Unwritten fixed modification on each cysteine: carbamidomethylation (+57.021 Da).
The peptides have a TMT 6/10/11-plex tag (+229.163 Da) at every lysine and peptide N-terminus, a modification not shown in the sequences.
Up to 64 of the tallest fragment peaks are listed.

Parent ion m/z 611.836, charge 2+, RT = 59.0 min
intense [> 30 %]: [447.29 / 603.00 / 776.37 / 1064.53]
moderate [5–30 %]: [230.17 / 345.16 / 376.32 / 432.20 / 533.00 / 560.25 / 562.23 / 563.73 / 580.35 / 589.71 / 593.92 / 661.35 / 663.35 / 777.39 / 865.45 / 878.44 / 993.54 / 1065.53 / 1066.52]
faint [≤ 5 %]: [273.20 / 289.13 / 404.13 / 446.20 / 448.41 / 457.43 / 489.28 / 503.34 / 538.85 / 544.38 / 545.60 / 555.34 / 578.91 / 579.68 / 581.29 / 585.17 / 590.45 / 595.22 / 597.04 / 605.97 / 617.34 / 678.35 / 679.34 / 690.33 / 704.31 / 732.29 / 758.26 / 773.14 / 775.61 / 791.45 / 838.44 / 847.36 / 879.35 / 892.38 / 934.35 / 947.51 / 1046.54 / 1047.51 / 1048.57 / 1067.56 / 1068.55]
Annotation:
y1 +K 376.32
y2 +A 447.29
y3 +D 562.23
y4 +T 663.35
y5 +Q 791.45
y6 +S 878.44
b1 +D 345.16
b2 +S 432.20
b3 +Q 560.25
b4 +T 661.35
b5 +D 776.37
b6 +A 847.36
y3-H2O 544.38
b5-H2O 758.26
a2 404.13
prec-H2O++ 603.00
y2 iso1 448.41
b5 iso1 777.39
y6 iso1 879.35
Proposed peptide: DSQTDAK - 99%
Modifications: only the fixed ones; Elemental formula: C45[13C]8H89N11[15N]2O19; Theoretical neutral mass: 1221.6607 Da; Explained intensity: 59%; Bonds covered: 6 of 6; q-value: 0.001; Species: Rattus norvegicus; Measured neutral mass: 1221.657 Da; Order not fixed by the main ion series: none

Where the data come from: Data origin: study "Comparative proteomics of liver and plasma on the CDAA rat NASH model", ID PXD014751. Species sampled: Rattus norvegicus. Digest: trypsin. Fragmentation by CID; spectra measured on Orbitrap Fusion Lumos. MS2 resolution: low (0.5 m/z tolerance).